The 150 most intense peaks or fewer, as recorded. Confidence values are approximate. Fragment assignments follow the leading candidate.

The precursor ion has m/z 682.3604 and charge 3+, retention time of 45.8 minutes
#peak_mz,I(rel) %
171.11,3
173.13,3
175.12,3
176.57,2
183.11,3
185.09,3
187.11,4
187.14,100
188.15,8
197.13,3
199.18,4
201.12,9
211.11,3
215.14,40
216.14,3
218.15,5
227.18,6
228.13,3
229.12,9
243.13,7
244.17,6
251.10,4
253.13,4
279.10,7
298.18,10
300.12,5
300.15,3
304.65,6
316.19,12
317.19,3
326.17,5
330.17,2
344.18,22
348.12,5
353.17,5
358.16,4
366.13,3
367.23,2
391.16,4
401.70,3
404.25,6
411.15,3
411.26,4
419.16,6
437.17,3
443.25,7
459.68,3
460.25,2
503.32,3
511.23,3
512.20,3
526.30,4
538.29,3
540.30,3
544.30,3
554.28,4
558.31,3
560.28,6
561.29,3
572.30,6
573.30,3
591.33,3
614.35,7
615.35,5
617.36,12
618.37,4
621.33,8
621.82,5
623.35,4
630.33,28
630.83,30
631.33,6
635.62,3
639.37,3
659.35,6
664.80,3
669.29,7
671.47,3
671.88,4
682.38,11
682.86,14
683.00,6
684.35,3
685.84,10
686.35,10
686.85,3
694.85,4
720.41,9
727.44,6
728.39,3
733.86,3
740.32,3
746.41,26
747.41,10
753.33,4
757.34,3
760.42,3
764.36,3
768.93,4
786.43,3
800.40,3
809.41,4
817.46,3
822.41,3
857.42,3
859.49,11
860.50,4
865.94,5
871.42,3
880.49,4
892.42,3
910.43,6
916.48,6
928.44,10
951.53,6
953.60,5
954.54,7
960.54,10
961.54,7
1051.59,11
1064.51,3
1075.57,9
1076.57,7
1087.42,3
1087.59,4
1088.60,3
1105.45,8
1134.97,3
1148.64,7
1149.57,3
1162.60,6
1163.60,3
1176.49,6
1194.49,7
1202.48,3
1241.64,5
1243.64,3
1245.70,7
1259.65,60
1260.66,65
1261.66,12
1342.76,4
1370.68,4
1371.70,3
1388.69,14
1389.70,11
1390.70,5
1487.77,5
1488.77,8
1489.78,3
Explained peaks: y2 218.15, y3 404.25, y4 503.32, y5 617.36, y6 746.41, y7 859.49, y8 960.54, y9 1075.57, y9^2 538.29, y10 1162.60, y11 1259.65, y11^2 630.33, y12 1388.69, y12^2 694.85, y13 1487.77, b2 215.14, b3 316.19, b5 558.31, b7 786.43, y2-17 201.12, y6-18 728.39, y11-18 1241.64, y11-18^2 621.33, y12-18 1370.68, y12-18^2 685.84, b2-18 197.13, b3-18 298.18, b4-18 411.26, b5-18 540.30, b6-18 639.37, a2 187.14, PS internal 185.09, EV-18 internal 211.11, EV internal 229.12, LE internal 243.13, PSD internal 300.12, VEP internal 326.17, DTI internal 330.17, TLE internal 344.18, EVE internal 358.16, TLEV internal 443.25, a2+i 188.15, b2+i 216.14, b3+i 317.19, y5+i 618.37, y11-18^2+i 621.82, y11^2+i 630.83, y11^2+2i 631.33, y12-18^2+i 686.35, y12-18^2+2i 686.85, y6+i 747.41, y7+i 860.50, y8+i 961.54, y9+i 1076.57, y10+i 1163.60, y11+i 1260.66, y11+2i 1261.66, y12-18+i 1371.70, y12+i 1389.70, y12+2i 1390.70, y13+i 1488.77, y13+2i 1489.78
Leading candidate: TITLEVEPSDTIENVK[+58.0055]AK [more likely than not]

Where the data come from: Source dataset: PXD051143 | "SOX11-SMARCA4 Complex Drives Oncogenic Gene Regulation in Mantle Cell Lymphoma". The sample under study is from Homo sapiens. Sample conditions: strain: JVM2; material: nuclear protein extract; genotype: BioID2 only (control); treatment: doxycycline 0.1 ug/mL and biotin 50 uM; time: 24 h; extract: streptavidin pull-down of biotinylated proteins. The digesting enzyme was trypsin. Run on Orbitrap Fusion Lumos, fragmented with HCD.